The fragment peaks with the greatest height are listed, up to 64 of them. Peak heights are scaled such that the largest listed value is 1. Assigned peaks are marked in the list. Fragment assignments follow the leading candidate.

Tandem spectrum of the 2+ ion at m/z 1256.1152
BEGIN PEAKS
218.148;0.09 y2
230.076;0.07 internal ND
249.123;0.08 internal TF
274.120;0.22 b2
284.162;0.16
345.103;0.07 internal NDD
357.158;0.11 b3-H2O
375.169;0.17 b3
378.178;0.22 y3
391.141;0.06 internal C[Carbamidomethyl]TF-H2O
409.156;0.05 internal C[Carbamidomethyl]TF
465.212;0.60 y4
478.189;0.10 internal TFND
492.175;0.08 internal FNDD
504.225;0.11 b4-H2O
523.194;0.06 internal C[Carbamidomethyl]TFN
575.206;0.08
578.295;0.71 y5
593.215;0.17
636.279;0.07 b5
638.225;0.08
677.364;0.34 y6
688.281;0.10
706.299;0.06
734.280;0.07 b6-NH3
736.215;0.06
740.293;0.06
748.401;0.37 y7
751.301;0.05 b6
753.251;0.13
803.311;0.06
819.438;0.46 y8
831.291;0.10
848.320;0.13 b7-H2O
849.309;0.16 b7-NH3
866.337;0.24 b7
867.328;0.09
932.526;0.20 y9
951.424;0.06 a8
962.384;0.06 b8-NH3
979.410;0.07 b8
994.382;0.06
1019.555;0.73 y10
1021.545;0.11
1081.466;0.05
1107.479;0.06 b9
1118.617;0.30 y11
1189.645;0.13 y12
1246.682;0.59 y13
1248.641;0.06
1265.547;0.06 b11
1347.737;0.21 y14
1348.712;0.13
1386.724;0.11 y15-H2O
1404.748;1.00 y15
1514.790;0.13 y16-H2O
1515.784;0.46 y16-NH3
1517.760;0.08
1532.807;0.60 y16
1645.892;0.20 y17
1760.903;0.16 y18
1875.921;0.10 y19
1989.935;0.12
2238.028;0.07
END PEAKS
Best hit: IC[Carbamidomethyl]TFNDDIQGTGAVSLAAVLSC[Carbamidomethyl]AK
Probability correct: 99%
Other candidates: none
Formula: C106H175N29O37S2
Intensity explained: 85%
Protein: Malate dehydrogenase (BATR1942_12745, A0ABM5M063)
Protein's organism: Bacillus atrophaeus

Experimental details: Species of origin: Bacillus atrophaeus ATCC 9372. Sample conditions: strain: ATCC 9372; material: spores; extract: SDS-PAGE single band, trypsin digest. The protein sample was treated with trypsin for digestion. The measurements were made on Q Exactive HF.